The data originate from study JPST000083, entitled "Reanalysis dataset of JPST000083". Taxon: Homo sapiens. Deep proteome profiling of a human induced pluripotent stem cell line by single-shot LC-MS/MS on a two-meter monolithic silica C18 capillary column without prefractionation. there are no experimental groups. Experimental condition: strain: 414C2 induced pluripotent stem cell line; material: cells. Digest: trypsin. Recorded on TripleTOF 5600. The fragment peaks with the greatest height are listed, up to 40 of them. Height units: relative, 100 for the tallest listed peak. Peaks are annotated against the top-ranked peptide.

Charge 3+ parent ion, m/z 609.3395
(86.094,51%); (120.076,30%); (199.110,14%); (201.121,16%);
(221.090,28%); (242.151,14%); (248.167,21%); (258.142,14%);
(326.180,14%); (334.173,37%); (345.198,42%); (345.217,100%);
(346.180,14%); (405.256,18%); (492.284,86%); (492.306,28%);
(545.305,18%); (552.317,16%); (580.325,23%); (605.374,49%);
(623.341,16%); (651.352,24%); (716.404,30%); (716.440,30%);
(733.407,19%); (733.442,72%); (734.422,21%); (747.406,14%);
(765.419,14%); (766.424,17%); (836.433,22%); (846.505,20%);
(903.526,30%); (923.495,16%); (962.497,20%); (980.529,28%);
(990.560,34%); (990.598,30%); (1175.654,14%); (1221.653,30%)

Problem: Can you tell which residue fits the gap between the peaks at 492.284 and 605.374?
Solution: The match is leucine or isoleucine (L/I): gap 113.090, residue mass 113.084.

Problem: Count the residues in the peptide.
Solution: 18 amino acid residues.

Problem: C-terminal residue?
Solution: K = lysine.

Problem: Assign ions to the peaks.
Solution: y3 (345.217) | y4 (492.284) | imm L/I (86.094) | y5 (605.374) | b3 (334.173) | y9 (990.560) | y6-NH3 (716.404) | y8 (903.526) | b2 (221.090) | b6 (651.352) | b9 (836.433) | y7 (846.505) | internal-PT (199.110) | y12 (1175.654) | internal-FPT (346.180) | internal-LQ (242.151)

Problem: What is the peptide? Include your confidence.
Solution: YGLVFAGGASGLQIFPTK [near certain]

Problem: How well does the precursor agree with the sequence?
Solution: By calculation the m/z is 609.3331, which means an error of +10.5 ppm.